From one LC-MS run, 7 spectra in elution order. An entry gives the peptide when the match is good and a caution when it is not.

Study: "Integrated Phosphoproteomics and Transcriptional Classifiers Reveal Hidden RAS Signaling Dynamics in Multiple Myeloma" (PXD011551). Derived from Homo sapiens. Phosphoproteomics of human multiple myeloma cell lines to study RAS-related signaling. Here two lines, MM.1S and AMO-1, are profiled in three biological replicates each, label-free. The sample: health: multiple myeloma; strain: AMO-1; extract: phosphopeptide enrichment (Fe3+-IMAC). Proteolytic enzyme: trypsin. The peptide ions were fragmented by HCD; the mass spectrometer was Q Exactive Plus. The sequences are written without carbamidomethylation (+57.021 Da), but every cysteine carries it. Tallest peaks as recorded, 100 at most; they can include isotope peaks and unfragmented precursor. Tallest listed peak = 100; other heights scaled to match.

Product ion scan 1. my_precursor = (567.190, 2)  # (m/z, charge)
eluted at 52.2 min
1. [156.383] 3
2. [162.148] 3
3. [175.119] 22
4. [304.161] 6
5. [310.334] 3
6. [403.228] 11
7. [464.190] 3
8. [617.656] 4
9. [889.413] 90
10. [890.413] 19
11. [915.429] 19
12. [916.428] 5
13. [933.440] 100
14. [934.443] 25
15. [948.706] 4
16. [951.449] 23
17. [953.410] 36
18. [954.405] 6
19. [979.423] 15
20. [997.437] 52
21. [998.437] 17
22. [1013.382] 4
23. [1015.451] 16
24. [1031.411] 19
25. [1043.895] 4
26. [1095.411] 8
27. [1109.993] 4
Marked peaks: nothing assigned
Peptide candidates: not identified
Neutral mass: 1132.365 Da

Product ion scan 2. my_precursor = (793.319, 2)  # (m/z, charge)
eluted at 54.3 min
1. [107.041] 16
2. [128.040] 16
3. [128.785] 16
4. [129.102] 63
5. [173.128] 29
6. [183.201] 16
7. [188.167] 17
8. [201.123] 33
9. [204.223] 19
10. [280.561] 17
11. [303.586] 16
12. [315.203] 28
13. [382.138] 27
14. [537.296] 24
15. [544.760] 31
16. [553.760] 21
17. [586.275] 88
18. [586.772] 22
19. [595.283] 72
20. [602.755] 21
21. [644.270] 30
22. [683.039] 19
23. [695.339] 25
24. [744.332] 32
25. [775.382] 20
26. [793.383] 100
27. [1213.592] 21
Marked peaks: nothing assigned
Peptide candidates: unidentified
Neutral mass: 1584.623 Da

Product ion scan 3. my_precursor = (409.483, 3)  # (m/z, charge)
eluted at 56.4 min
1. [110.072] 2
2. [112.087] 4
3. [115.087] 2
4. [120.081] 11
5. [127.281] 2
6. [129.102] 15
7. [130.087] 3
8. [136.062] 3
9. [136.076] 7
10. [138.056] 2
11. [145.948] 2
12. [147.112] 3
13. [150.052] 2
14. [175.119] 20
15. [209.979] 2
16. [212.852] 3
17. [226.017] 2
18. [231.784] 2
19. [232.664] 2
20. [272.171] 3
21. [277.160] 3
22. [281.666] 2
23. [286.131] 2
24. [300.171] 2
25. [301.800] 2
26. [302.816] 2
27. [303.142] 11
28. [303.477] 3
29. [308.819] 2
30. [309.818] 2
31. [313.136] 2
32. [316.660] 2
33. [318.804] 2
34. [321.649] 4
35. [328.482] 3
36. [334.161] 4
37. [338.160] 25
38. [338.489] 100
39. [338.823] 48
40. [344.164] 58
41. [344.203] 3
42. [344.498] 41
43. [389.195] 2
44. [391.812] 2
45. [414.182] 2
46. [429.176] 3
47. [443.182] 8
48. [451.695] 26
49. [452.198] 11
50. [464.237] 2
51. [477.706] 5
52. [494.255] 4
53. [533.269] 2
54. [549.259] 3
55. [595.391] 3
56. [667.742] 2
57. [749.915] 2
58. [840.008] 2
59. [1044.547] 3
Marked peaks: nothing assigned
Peptide candidates: no reliable match
Neutral mass: 1225.427 Da

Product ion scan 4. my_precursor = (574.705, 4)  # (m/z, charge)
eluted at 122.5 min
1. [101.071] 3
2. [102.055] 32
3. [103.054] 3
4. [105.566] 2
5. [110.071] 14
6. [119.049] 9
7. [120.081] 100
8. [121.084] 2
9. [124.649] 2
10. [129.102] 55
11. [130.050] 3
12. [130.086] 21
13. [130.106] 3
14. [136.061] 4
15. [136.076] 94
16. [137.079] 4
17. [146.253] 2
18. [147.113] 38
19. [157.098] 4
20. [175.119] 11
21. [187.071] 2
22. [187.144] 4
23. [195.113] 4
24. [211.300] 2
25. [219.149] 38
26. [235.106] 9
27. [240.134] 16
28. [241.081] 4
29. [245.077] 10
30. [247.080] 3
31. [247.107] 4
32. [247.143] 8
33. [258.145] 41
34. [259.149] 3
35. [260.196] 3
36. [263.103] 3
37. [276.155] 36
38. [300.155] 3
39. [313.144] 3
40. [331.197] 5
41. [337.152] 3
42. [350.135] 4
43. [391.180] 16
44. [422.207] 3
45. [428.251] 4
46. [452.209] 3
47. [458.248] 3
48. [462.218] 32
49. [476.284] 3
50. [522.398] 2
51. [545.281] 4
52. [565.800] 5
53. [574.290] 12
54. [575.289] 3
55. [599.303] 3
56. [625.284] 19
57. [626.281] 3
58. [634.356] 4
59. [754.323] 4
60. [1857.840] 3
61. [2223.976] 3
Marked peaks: nothing assigned
Peptide candidates: unidentified
Neutral mass: 2294.791 Da

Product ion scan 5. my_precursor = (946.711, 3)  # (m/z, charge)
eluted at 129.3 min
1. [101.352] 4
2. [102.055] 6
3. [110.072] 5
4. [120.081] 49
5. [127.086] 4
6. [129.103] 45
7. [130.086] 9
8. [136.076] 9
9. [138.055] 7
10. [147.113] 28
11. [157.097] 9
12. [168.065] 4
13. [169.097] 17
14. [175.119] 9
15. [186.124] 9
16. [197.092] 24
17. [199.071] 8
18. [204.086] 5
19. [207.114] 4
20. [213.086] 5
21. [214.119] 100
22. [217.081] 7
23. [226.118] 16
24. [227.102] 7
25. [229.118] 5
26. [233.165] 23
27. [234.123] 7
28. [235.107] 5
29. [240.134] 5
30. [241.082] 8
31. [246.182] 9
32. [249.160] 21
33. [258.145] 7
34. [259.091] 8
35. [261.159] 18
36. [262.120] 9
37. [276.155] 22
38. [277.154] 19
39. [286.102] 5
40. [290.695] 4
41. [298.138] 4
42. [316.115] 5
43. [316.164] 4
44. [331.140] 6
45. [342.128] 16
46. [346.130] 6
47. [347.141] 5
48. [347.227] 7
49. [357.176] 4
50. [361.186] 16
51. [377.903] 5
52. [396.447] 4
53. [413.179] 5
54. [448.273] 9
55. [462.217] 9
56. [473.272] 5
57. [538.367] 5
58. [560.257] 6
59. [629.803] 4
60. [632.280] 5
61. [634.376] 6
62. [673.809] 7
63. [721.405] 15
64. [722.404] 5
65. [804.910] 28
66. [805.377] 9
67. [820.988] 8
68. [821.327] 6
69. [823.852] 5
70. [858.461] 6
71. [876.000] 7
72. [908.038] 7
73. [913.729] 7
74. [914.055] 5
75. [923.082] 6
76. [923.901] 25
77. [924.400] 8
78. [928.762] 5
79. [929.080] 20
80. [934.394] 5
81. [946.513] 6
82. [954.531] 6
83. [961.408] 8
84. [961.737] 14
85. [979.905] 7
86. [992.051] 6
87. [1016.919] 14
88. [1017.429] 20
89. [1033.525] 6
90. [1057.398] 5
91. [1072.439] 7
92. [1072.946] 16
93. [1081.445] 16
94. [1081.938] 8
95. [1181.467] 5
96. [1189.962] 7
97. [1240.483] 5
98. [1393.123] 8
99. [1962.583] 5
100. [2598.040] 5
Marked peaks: nothing assigned
Peptide candidates: no reliable match
Neutral mass: 2837.111 Da

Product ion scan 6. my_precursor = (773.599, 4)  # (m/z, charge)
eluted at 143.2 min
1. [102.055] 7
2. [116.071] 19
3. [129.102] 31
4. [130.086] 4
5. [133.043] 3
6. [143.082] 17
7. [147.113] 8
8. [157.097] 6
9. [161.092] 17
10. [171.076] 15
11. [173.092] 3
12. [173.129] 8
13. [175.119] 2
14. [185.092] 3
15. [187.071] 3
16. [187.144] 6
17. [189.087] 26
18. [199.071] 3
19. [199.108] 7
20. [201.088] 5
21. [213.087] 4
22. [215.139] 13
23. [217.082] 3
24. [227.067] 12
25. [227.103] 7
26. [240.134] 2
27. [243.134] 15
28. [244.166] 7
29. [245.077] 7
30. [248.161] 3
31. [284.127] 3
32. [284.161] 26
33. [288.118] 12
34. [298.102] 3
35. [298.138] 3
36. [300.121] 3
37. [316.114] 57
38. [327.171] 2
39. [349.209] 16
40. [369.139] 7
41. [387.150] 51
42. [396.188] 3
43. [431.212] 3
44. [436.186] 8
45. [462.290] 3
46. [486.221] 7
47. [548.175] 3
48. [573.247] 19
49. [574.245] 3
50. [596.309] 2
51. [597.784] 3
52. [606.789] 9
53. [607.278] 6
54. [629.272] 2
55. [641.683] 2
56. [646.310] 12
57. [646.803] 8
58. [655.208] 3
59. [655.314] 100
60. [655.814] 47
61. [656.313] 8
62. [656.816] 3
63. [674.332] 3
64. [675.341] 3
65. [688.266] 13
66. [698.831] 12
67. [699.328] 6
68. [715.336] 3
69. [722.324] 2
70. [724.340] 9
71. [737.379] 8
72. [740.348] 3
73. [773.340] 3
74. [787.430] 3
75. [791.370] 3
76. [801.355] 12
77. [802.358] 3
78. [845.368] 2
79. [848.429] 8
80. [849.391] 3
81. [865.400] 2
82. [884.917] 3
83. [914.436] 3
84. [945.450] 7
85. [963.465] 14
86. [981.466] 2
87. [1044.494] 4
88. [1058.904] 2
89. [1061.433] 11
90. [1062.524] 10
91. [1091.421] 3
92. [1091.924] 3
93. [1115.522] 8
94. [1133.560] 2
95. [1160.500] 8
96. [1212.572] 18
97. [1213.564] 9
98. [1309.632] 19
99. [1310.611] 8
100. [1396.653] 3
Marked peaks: nothing assigned
Peptide candidates: no reliable match
Neutral mass: 3090.367 Da

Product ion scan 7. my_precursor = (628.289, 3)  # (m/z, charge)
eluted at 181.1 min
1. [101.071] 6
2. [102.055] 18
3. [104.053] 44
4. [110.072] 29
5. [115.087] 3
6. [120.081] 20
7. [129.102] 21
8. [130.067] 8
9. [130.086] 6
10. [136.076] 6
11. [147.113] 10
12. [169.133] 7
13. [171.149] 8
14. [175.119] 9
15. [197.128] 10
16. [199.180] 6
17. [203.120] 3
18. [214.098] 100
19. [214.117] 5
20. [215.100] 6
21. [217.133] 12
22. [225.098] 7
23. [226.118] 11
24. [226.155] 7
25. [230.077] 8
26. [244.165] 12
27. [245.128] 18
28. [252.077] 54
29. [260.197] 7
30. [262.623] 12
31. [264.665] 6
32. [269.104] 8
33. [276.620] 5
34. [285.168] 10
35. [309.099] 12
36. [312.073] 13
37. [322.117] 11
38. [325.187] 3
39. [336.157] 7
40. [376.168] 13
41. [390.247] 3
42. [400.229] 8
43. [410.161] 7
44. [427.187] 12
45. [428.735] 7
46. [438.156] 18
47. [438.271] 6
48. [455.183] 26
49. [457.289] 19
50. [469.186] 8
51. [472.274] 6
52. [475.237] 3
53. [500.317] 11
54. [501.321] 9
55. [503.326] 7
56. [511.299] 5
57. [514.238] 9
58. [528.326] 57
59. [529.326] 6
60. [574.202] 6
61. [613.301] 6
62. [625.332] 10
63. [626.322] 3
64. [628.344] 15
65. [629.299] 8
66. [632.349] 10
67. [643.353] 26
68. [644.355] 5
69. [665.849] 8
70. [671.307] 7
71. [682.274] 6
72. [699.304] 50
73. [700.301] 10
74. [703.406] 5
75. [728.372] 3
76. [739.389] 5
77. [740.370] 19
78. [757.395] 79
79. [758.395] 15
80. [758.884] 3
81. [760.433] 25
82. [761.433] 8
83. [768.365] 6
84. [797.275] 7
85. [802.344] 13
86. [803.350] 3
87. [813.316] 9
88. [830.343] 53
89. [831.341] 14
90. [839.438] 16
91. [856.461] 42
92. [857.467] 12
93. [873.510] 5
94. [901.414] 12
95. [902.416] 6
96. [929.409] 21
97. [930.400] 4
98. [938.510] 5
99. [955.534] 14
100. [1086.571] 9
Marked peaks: nothing assigned
Peptide candidates: not identified
Neutral mass: 1881.845 Da